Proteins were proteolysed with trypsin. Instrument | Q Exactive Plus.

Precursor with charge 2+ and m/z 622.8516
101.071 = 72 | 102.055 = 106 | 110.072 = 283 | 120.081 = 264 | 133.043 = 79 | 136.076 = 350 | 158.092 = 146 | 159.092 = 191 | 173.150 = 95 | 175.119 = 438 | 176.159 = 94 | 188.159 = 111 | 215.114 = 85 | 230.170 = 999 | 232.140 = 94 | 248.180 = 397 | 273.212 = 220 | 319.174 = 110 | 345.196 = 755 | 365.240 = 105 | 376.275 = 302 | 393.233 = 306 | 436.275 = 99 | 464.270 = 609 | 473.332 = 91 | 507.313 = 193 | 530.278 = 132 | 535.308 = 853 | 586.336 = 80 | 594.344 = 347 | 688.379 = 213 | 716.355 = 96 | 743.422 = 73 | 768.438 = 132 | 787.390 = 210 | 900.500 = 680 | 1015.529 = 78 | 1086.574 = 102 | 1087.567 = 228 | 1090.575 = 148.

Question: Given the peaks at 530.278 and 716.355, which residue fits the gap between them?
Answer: The match is tryptophan (W): gap 186.077, residue mass 186.079.

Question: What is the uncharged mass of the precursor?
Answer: Applying (m/z − 1.00728) × 2 yields 1243.689 Da.

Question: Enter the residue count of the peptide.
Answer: Peptide length = 9 residues.

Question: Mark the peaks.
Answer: cleaved tag = 230.17, b1 = 345.20, y8 = 900.50, y1 = 175.12, b5 = 787.39, imm. W = 159.09, y1-NH3 = 158.09, b3 = 530.28, b4 = 716.36, y2 = 232.14, y2-NH3 = 215.11, imm. Q = 101.07

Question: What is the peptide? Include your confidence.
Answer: (+229.16)-N(+0.98)GQWALIGR
Confidence: 0.99

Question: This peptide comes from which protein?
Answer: Peptidylglycine alpha-amidating monooxygenase (PAM, A0A8C0N7U8), residues 258 to 266.

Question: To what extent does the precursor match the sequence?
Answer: Against the calculated m/z of 622.8511, the error is +0.8 ppm.